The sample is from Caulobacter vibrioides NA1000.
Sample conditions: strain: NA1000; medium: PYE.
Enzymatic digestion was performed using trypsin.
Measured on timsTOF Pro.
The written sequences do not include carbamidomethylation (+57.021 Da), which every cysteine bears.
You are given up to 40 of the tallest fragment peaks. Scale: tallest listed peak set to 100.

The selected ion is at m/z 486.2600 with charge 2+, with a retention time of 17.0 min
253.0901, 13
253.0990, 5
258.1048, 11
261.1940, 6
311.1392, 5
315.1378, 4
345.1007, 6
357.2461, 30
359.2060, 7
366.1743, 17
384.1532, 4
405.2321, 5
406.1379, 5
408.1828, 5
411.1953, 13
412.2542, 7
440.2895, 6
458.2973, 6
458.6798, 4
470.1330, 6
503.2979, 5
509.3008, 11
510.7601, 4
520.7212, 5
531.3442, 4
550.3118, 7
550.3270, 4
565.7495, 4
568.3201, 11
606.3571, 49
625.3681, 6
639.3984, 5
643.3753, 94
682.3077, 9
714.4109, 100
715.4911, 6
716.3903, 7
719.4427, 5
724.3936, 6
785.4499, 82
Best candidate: DAAAGQTPIK - confident, 99%
Modified residues: none; Theoretical neutral mass: 970.5084 Da; Share of listed intensity explained: 58%; Cleavages seen: 5 of 9; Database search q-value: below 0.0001; Measured neutral mass: 970.505 Da; Peptide ends: one end was not made by the enzyme; Order not shown by the fragments: D1-A2, G5-Q6, P8-K10
Fragment assignments:
* 357.2461 = y3
* 458.2973 = y4
* 643.3753 = y6
* 714.4109 = y7
* 785.4499 = y8
* 258.1048 = b3
* 440.2895 = y4-H2O
* 625.3681 = y6-H2O
* 311.1392 = b4-H2O